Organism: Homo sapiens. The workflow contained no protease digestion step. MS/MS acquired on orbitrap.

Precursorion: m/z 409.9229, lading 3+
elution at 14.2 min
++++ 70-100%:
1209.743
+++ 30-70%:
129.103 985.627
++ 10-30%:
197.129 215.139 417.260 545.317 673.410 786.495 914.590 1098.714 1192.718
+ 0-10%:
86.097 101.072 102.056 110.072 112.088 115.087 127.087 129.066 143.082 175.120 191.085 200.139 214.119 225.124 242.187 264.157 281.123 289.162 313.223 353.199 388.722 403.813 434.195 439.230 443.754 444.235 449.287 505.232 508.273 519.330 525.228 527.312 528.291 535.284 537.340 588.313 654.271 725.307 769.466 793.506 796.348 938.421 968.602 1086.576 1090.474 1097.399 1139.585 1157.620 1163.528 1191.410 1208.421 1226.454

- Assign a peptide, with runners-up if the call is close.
  #1 ELAKIKQKNR - confident

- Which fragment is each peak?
  175.120 → y1
289.162 → y2
417.260 → y3
545.317 → y4
673.410 → y5
786.495 → y6
914.590 → y7
985.627 → y8
1098.714 → y9
528.291 → y4-NH3
769.466 → y6-NH3
449.287 → y7-NH3 2+
968.602 → y8-NH3
225.124 → b2-H2O
537.340 → b5-H2O
102.056 → a1
215.139 → a2
200.139 → int(AK)
242.187 → int(KI)
313.223 → int(LAK)
86.097 → imm. L/I
101.072 → imm. Q
112.088 → imm. R-NH3

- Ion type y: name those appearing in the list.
  y1, y2, y3, y4, y5, y6, y7, y8 and y9.

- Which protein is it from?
  Probable ATP-dependent RNA helicase DDX49 (DDX49, Q9Y6V7), residues 432 to 441.

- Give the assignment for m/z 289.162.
  Ion y2 is the peak at m/z 289.162: the last 2 residues (NR), charge 1+.